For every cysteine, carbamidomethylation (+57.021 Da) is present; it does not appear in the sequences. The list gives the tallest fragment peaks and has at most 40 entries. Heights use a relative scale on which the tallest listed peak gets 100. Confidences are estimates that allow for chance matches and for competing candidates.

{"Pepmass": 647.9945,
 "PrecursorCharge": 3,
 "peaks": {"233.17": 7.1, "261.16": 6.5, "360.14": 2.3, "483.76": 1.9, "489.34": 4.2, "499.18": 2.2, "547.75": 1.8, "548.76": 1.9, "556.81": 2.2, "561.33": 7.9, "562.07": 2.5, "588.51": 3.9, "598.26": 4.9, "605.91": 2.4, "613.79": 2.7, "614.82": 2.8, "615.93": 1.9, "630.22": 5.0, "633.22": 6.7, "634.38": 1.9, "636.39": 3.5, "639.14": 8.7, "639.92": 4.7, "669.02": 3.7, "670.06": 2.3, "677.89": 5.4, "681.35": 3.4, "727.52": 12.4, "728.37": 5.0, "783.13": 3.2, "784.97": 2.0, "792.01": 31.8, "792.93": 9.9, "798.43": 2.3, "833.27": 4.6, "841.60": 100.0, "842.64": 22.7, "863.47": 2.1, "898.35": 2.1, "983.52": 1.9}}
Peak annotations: y6 = 633.22, y9 +HNV = 983.52, y10++ +E = 556.81, y11++ +N = 613.79, y12++ +Q = 677.89, y13++ +V = 727.52, y14++ +E = 792.01, y15++ +V = 841.60, b2 +FL = 261.16, b3 +V = 360.14, b4 +E = 489.34, b5 +V = 588.51, b10++ = 605.91, a2 = 233.17, y6 isotope = 634.38
Call: FLVEVQNEHNVSEAQAK
Probability: 99%
Mods: none
Precursor error: +1.3 ppm
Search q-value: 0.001
Protein: Phosphoinositide phospholipase C (KP509_05G054300, A0A8T2UNS7)
Protein positions: 31-47
Residues whose order the peaks leave open: F1-L2, H9-N10, S12-K17

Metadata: Taxonomy: Ceratopteris richardii. Conditions of this sample: run type: fraction series; material: frond extract; extract: native extract, size exclusion chromatography. Enzyme used for proteolysis: trypsin. Analysis was carried out on Orbitrap Fusion. Low-resolution MS/MS; allow 0.5 m/z on fragment masses.